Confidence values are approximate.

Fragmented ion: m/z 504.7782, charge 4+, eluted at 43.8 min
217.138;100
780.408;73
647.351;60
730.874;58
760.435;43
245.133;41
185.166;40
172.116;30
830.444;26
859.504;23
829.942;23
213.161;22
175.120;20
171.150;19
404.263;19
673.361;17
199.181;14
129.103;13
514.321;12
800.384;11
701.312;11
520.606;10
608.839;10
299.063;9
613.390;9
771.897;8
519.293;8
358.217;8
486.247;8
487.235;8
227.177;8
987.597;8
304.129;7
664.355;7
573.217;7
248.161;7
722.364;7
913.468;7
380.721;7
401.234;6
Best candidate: MLIVVDENDKVIGADTKR (prob. 0.99)
Mods: none
Backbone bonds with an ion: 13 of 17
Protein match: Isopentenyl-diphosphate delta-isomerase 2 (IDI2, Q9BXS1)
Residues: 20-37
Labelled peaks:
217.138;100 [a2]
780.408;73 [y14^2]
647.351;60 [y6]
730.874;58 [y13^2]
760.435;43 [y7]
245.133;41 [b2]
185.166;40 [internal IV-28]
172.116;30 [n/a]
830.444;26 [y15^2 isotope]
859.504;23 [y8]
829.942;23 [y15^2]
213.161;22 [internal IV]
175.120;20 [y1]
171.150;19 [n/a]
404.263;19 [y3]
673.361;17 [y12^2]
199.181;14 [internal LI-28]
129.103;13 [n/a]
514.321;12 [n/a]
800.384;11 [n/a]
701.312;11 [n/a]
520.606;10 [y14^3]
608.839;10 [y11^2]
299.063;9 [n/a]
613.390;9 [n/a]
771.897;8 [y14-17^2]
519.293;8 [y4]
358.217;8 [b3]
486.247;8 [n/a]
487.235;8 [n/a]
227.177;8 [internal LI]
987.597;8 [y9]
304.129;7 [n/a]
664.355;7 [y12-18^2]
573.217;7 [n/a]
248.161;7 [n/a]
722.364;7 [y13-17^2]
913.468;7 [n/a]
380.721;7 [y7^2]
401.234;6 [n/a]

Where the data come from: Species sampled: Homo sapiens. The experiment used HCD for fragmentation.